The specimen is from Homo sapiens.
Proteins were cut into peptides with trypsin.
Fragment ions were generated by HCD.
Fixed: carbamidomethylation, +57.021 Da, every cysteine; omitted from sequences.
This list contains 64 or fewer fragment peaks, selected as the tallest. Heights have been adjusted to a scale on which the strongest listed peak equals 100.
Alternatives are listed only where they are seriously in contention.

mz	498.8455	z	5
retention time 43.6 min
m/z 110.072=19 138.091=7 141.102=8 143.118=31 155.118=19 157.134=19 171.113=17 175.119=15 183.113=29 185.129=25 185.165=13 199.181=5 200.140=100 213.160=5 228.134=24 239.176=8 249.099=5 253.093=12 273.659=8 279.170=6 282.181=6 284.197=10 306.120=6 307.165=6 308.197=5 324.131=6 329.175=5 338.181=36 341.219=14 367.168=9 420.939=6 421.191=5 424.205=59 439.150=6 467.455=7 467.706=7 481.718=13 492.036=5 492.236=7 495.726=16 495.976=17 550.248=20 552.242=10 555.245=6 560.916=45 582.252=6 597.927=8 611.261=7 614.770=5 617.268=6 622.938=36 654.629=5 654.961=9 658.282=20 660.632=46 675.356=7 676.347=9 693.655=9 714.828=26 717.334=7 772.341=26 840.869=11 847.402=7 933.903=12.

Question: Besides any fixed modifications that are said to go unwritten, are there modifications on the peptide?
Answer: None to report.

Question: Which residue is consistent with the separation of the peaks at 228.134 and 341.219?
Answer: A gap of 113.085 fits leucine or isoleucine (L/I), residue mass 113.084.

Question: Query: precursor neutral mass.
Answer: It is 2489.191 Da, since (m/z − 1.00728) × 5 gives that value.

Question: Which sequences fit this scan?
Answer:
- NLIAVLGEHDLSEHDGDEQSRR [near certain, 99%]

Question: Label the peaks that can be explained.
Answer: 110.07 [Imm-H] | 143.12 [AV-CO internal] | 157.13 [IA-CO internal] | 171.11 [AV internal] | 175.12 [y1] | 185.13 [IA internal] | 185.17 [VL-CO internal] | 200.14 [a2] | 213.16 [VL internal] | 228.13 [b2] | 253.09 [HD internal] | 273.66 [y4^2+] | 284.20 [IAV internal] | 306.12 [GEH-H2O internal] | 324.13 [GEH internal] | 329.18 [y5-H2O^2+] | 338.18 [y5^2+] | 341.22 [b3] | 367.17 [y9^3+] | 424.21 [y7^2+] | 481.72 [y8^2+] | 550.25 [y9^2+] | 560.92 [y14^3+] | 614.77 [y10^2+] | 622.94 [y16^3+] | 658.28 [y11^2+] | 660.63 [y17^3+] | 675.36 [y5] | 693.66 [y18^3+] | 714.83 [y12^2+] | 717.33 [y19^3+] | 772.34 [y13^2+] | 840.87 [y14^2+] | 847.40 [y7] | 933.90 [y16^2+]

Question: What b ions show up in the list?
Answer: b2 and b3.

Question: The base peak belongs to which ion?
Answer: The peak at m/z 200.140 comes from a2, that is, the first 2 residues (NL), charge 1+, minus CO.